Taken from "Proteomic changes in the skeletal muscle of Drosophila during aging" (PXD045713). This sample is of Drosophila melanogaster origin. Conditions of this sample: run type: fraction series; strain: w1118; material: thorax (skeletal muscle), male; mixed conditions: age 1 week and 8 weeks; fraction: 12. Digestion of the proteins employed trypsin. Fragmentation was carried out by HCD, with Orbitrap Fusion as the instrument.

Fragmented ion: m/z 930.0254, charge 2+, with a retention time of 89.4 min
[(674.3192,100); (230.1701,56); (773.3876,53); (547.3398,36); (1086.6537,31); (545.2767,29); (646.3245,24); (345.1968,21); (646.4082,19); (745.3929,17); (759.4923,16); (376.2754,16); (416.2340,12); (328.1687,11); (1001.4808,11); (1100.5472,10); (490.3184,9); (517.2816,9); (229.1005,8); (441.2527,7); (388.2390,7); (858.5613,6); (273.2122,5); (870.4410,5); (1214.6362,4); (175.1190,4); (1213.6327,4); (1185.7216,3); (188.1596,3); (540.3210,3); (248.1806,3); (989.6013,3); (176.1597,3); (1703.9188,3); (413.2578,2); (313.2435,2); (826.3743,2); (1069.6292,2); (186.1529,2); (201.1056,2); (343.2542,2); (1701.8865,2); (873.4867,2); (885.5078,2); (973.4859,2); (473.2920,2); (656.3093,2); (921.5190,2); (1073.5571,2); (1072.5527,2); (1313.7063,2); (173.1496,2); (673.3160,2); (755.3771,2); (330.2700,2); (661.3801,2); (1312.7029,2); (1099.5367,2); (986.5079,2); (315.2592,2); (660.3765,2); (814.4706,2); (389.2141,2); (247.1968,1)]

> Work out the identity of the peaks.
376.28 (y(1)), 490.32 (y(2)), 547.34 (y(3)), 646.41 (y(4)), 759.49 (y(5)), 858.56 (y(6)), 989.60 (y(7)), 1086.65 (y(8)), 1185.72 (y(9)), 345.20 (b(1)), 416.23 (b(2)), 545.28 (b(3)), 674.32 (b(4)), 773.39 (b(5)), 870.44 (b(6)), 1001.48 (b(7)), 1100.55 (b(8)), 1213.63 (b(9)), 1312.70 (b(10)), 473.29 (y(2)-NH3), 1069.63 (y(8)-NH3), 656.31 (b(4)-H2O), 755.38 (b(5)-H2O), 388.24 (a(2)), 517.28 (a(3)), 646.32 (a(4)), 745.39 (a(5)), 973.49 (a(7)), 1072.55 (a(8)), 201.11 (internal PM-CO), 229.10 (internal PM), 328.17 (internal VPM), 441.25 (internal PMVL), 540.32 (internal PMVLV), 230.17 (intact tag), 1073.56 (a(8) iso1), 1214.64 (b(9) iso1), 1313.71 (b(10) iso1)

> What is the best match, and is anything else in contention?
(tmt)-DAEEVPMVLVGNK(tmt) 99%

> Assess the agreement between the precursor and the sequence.
The deviation from the calculated m/z of 930.0211 is +4.7 ppm.